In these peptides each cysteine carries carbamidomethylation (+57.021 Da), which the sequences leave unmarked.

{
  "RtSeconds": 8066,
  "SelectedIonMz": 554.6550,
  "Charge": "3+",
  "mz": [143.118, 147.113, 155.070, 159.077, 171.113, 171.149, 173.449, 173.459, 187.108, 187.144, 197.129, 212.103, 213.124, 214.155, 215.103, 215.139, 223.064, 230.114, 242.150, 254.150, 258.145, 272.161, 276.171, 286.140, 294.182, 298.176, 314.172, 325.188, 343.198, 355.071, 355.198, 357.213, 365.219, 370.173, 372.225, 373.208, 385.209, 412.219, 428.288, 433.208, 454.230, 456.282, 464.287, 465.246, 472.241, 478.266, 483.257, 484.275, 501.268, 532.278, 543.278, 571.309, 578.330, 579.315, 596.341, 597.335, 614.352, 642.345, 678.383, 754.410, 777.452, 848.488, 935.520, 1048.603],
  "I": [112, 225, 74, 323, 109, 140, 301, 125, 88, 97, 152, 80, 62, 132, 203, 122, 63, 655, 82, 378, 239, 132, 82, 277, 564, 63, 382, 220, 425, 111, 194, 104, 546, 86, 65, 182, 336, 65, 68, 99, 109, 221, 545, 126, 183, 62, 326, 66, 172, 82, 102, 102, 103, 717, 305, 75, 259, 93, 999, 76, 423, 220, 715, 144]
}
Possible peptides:
#1 GTITQIISAVVDVAFK (confidence 0.99)
Formula: C76H128N18O23 | Calculated mass: 1660.9400 Da | Matched intensity: 83% | Bond coverage: 14 of 15 | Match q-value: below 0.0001 | Species: Fusobacterium nucleatum | Observed mass: 1660.943 Da | Order not fixed by the main ion series: G1-T2
Fragment ions: 143.118 int(AV-CO); 147.113 y1; 159.077 b2; 171.113 int(AV); 187.108 int(VD-CO); 187.144 int(TI-CO); 197.129 int(TI-H2O); 212.103 int(TQ-H2O); 214.155 int(QI-CO); 215.103 int(VD); 215.139 int(TI); 230.114 int(TQ); 242.150 int(QI); 254.150 b3-H2O; 258.145 int(SAV); 272.161 b3; 276.171 y2-H2O; 286.140 int(DVA); 294.182 y2; 314.172 int(VVD); 325.188 int(ITQ-H2O); 343.198 int(ITQ); 355.198 b4-H2O; 357.213 int(SAVV); 365.219 y3; 373.208 b4; 385.209 int(AVVD); 433.208 int(DVAF); 456.282 int(ITQI); 464.287 y4; 483.257 b5-H2O; 501.268 b5; 579.315 y5; 596.341 b6-H2O; 614.352 b6; 678.383 y6; 777.452 y7; 848.488 y8; 935.520 y9; 1048.603 y10

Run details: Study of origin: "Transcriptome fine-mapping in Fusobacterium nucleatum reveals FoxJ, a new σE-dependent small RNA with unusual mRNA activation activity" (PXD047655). This one is from Fusobacterium nucleatum subsp. nucleatum ATCC 23726. Sample details: strain: ATCC 23726; material: cells; genome: NZ_CP028109.1. The protease here was trypsin. The instrument was Orbitrap Fusion, and the fragmentation method was HCD.